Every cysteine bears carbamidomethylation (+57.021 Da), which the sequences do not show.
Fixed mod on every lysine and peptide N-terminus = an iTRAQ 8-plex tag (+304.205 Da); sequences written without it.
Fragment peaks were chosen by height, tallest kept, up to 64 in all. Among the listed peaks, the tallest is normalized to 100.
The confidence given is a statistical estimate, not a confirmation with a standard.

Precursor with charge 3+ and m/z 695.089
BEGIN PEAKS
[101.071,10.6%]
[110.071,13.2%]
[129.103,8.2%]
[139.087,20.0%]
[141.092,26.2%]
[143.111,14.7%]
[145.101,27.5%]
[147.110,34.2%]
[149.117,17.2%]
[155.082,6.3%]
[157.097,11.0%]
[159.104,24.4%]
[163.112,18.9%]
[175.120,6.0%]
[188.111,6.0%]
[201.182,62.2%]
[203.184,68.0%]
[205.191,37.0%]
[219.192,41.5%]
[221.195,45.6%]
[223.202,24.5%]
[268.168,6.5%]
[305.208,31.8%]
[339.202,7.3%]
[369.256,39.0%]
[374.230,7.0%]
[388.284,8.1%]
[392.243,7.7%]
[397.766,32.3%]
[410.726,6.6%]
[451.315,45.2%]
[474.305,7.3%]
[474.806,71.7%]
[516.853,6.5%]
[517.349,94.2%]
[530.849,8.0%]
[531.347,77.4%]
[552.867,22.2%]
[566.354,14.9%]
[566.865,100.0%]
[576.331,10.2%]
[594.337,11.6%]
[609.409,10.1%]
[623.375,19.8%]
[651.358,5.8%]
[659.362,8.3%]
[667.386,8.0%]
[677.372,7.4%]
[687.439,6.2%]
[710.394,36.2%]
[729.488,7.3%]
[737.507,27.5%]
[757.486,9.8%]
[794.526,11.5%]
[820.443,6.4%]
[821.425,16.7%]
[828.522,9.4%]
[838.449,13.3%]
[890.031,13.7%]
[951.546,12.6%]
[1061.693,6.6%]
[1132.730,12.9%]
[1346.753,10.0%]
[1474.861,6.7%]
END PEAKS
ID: KGPGLAIQSGDK
Est. probability: 99%
Calculated monoisotopic mass: 2082.2565 Da
Explained intensity: 42%
Bond coverage: 10 of 11
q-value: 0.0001
Neutral mass: 2082.245 Da
Residues whose order the peaks leave open: P3-G4
Matched peaks:
BEGIN PEAKS
[101.071,10.6%] immonium Q
[110.071,13.2%] unassigned
[129.103,8.2%] unassigned
[139.087,20.0%] unassigned
[141.092,26.2%] unassigned
[143.111,14.7%] unassigned
[145.101,27.5%] unassigned
[147.110,34.2%] unassigned
[149.117,17.2%] unassigned
[155.082,6.3%] GP internal
[157.097,11.0%] unassigned
[159.104,24.4%] unassigned
[163.112,18.9%] unassigned
[175.120,6.0%] unassigned
[188.111,6.0%] unassigned
[201.182,62.2%] unassigned
[203.184,68.0%] unassigned
[205.191,37.0%] unassigned
[219.192,41.5%] unassigned
[221.195,45.6%] unassigned
[223.202,24.5%] unassigned
[268.168,6.5%] unassigned
[305.208,31.8%] unassigned
[339.202,7.3%] PGLA internal
[369.256,39.0%] b1^2
[374.230,7.0%] unassigned
[388.284,8.1%] unassigned
[392.243,7.7%] unassigned
[397.766,32.3%] b2^2
[410.726,6.6%] y5-H2O^2
[451.315,45.2%] y1
[474.305,7.3%] unassigned
[474.806,71.7%] b4^2
[516.853,6.5%] unassigned
[517.349,94.2%] unassigned
[530.849,8.0%] unassigned
[531.347,77.4%] b5^2
[552.867,22.2%] unassigned
[566.354,14.9%] y2
[566.865,100.0%] b6^2
[576.331,10.2%] unassigned
[594.337,11.6%] unassigned
[609.409,10.1%] unassigned
[623.375,19.8%] y3
[651.358,5.8%] unassigned
[659.362,8.3%] unassigned
[667.386,8.0%] unassigned
[677.372,7.4%] unassigned
[687.439,6.2%] b8^2
[710.394,36.2%] y4
[729.488,7.3%] unassigned
[737.507,27.5%] b1
[757.486,9.8%] unassigned
[794.526,11.5%] b2
[820.443,6.4%] y5-H2O
[821.425,16.7%] y5-NH3
[828.522,9.4%] unassigned
[838.449,13.3%] y5
[890.031,13.7%] unassigned
[951.546,12.6%] y6
[1061.693,6.6%] b5
[1132.730,12.9%] b6
[1346.753,10.0%] y11
[1474.861,6.7%] unassigned
END PEAKS

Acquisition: The sample was obtained from Capra hircus. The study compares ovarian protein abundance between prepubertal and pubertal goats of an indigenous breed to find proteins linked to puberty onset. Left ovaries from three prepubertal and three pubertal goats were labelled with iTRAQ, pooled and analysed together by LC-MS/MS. Recorded for this sample: strain: Anhui white goat; material: ovary; itraq mix: prepubertal and pubertal ovaries. The protease used was trypsin. The mass spectrometer was Q Exactive HF.